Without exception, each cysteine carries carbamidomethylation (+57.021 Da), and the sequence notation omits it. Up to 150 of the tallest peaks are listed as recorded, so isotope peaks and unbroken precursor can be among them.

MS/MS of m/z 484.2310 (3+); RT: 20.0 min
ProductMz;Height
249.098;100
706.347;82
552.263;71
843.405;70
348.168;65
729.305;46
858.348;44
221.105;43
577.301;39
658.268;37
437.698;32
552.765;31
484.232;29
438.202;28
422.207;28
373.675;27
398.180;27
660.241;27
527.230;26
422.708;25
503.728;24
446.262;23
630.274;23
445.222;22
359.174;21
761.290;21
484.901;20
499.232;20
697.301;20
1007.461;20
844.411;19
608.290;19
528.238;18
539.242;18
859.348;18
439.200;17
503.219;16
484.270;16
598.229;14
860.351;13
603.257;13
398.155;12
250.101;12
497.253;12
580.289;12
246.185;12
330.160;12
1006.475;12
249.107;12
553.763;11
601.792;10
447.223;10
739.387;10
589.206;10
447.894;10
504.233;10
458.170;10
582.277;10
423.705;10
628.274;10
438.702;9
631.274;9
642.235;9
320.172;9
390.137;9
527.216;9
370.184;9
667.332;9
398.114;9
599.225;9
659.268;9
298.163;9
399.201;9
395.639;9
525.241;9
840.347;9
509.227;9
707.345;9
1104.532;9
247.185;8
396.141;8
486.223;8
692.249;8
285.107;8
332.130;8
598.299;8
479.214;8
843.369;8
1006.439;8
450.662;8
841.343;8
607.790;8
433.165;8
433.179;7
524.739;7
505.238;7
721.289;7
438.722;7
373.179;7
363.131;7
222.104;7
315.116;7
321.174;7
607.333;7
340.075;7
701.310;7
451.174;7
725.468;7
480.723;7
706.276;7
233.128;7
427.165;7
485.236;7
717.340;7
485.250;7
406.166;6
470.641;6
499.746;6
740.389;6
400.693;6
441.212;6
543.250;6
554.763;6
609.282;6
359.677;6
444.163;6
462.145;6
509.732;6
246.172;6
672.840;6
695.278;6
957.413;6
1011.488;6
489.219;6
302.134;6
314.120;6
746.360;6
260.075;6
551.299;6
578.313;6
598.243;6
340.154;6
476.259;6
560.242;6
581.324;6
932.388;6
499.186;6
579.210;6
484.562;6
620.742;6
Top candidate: [-18.0106]-EHVPYHEMAEVK
ID confidence: toss-up, 60%
Could also be: something unlisted (toss-up, 40%)
Peak identities: y2 (246.19); y4 (446.26); y5 (577.30); y6 (706.35); y7 (843.41); y7++ (422.21); y8 (1006.48); y8++ (503.73); y9++ (552.26); y10++ (601.79); y11+++ (447.22); b2 (249.10); b3 (348.17); b4 (445.22); b5 (608.29); b6++ (373.18); b7++ (437.70); b8++ (503.22); b10++ (603.26); y9-H2O++ (543.25); b3-H2O (330.16); a2 (221.11); a3 (320.17); a5 (580.29); precursor+++ (484.23); int EMA-H2O (314.12); int EMA (332.13); int HVPY (497.25); int PYHE (527.23); int PYHEM (658.27); int PYHEMA (729.31); b2 iso1 (250.10); y7++ iso1 (422.71); b7++ iso1 (438.20); b7++ iso2 (438.70); precursor+++ iso1 (484.56); y8++ iso1 (504.23); int PYHE iso1 (528.24); y9++ iso1 (552.77); int PYHEM iso1 (659.27); y6 iso1 (707.35); y7 iso1 (844.41)

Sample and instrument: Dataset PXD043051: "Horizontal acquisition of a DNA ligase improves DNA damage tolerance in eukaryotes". Species: Adineta vaga. Experimental condition: material: whole animal soluble protein extract. The peptides result from digestion with trypsin. Acquisition was done on timsTOF Pro.